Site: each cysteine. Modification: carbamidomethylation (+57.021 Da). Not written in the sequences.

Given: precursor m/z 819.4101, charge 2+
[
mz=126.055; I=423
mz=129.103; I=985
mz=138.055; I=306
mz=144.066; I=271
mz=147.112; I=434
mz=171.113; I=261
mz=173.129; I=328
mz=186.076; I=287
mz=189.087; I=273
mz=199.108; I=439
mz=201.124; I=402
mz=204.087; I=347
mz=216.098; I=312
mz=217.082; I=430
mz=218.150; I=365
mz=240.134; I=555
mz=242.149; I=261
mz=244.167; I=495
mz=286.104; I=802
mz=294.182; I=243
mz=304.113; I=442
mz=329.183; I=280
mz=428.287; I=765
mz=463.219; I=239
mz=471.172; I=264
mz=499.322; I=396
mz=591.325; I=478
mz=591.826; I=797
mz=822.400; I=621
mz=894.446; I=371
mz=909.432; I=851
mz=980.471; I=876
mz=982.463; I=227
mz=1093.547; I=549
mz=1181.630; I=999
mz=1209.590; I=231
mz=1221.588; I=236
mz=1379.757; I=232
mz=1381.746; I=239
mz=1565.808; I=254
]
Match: SESIQLASPSSAGEFK - confident, 99%
Formula: C70H112N18O27; Monoisotopic mass: 1636.7944 Da; Explained intensity: 42%; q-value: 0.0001; Order not fixed by the main ion series: S1-E2, I4-Q5, P9-E14
Ion assignments:
129.103 y1-H2O
147.112 y1
189.087 a2
216.098 int SAG
217.082 b2
286.104 b3-H2O
294.182 y2
304.113 b3
329.183 int SIQ
463.219 y4-NH3
822.400 y8
909.432 y9
980.471 y10
1093.547 y11

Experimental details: The sample was digested using trypsin. Ions fragmented via HCD.